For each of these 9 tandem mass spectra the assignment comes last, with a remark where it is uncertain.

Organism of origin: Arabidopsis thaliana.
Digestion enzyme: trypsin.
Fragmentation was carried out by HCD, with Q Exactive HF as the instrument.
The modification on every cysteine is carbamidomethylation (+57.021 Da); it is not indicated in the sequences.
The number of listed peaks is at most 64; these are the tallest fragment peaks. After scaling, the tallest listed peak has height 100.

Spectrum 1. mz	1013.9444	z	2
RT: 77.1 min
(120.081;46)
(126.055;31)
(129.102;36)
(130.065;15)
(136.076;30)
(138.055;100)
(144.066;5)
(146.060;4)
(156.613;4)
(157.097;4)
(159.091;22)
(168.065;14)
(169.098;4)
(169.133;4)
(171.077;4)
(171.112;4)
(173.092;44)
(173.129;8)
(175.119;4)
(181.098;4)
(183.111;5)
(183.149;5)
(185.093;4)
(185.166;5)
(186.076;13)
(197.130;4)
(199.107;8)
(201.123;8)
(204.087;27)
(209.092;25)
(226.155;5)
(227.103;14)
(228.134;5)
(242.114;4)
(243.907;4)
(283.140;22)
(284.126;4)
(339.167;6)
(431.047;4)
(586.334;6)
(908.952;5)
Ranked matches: unassigned

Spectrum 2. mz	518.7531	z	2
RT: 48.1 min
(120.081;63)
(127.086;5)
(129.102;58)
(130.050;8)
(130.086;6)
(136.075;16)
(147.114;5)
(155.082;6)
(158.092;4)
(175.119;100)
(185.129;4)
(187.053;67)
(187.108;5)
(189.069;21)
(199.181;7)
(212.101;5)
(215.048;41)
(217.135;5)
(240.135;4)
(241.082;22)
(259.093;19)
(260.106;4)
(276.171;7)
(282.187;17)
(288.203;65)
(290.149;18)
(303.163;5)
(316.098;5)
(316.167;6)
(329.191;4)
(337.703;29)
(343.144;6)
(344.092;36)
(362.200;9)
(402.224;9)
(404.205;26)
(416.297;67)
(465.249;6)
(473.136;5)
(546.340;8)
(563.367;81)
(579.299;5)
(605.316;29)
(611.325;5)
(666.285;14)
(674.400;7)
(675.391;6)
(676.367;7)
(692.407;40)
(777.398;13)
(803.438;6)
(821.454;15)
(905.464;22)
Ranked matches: {"MGATAPFWR": "probable, 85%", "none of these": "outside chance, 15%"}
Elemental formula: C48H69N13O11S | Monoisotopic mass: 1035.4960 Da
Peak labels: 120.081 = imm. F | 158.092 = y1-NH3 | 175.119 = y1 | 189.069 = b2 | 260.106 = b3 | 303.163 = y4²⁺ | 316.167 = int. APF | 343.144 = b4-H2O | 605.316 = y4 | 777.398 = y6 | 905.464 = y8

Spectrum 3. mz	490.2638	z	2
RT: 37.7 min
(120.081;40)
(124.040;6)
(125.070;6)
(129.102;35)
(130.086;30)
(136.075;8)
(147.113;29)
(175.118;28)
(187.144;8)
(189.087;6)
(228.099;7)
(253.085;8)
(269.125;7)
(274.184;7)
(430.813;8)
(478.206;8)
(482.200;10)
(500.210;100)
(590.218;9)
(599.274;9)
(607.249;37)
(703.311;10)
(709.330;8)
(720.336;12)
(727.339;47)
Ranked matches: no reliable match

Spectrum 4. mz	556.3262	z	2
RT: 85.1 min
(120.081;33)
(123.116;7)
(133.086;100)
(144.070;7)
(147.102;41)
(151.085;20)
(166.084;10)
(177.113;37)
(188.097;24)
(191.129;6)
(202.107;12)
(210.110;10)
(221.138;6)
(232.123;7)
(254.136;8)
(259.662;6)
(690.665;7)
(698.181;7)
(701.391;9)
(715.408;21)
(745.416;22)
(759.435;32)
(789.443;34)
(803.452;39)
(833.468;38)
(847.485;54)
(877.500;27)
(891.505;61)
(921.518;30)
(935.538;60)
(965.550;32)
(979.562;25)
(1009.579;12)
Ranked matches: none found

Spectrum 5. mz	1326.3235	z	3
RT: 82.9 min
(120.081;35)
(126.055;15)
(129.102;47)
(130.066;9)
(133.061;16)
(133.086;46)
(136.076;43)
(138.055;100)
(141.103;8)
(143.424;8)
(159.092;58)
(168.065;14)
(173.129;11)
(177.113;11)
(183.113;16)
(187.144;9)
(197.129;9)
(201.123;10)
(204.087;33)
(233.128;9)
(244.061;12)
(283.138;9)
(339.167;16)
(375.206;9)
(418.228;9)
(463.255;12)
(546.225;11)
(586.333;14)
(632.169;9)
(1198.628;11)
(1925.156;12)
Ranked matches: unidentified

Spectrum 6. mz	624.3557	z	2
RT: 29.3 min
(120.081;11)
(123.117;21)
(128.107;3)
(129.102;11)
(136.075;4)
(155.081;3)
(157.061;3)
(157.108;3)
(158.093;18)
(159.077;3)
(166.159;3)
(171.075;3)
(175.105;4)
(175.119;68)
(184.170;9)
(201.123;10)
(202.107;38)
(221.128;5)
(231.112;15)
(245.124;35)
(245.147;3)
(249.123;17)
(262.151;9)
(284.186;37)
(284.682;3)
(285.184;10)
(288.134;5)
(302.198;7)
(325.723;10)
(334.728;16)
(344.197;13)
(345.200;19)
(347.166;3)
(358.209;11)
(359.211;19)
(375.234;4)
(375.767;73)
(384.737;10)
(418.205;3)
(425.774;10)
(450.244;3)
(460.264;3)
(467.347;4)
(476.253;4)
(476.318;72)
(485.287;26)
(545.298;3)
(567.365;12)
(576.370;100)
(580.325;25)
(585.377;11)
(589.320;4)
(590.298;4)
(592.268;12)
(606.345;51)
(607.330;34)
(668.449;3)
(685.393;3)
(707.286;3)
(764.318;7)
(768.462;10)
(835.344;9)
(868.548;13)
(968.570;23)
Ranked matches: no confident match

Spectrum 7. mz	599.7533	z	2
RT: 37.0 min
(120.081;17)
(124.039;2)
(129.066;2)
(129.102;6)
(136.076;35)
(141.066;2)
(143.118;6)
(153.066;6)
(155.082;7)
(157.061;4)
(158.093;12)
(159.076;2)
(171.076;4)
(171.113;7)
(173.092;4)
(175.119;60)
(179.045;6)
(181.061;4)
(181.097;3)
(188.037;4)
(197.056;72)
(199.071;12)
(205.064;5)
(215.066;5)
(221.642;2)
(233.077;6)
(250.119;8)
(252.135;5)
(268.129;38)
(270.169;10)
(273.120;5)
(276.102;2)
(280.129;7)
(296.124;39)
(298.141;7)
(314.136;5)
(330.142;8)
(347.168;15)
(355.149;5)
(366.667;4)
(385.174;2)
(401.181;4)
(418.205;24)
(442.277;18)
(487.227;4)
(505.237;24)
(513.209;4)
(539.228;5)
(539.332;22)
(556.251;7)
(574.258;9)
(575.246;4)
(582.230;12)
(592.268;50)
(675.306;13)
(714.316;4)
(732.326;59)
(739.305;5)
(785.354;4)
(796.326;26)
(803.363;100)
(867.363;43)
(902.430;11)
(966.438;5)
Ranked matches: none found

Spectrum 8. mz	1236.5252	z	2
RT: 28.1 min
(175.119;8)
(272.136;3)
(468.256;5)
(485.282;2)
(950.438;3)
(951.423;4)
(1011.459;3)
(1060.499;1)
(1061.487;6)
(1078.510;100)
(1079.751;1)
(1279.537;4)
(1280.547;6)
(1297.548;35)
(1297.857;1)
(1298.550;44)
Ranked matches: none found

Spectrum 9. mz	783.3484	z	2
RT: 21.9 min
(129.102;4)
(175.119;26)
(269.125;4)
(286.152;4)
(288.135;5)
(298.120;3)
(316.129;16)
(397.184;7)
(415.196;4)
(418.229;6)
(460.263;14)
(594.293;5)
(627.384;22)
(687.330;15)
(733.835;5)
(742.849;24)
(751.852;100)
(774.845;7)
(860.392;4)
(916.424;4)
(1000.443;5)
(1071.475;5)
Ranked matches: none found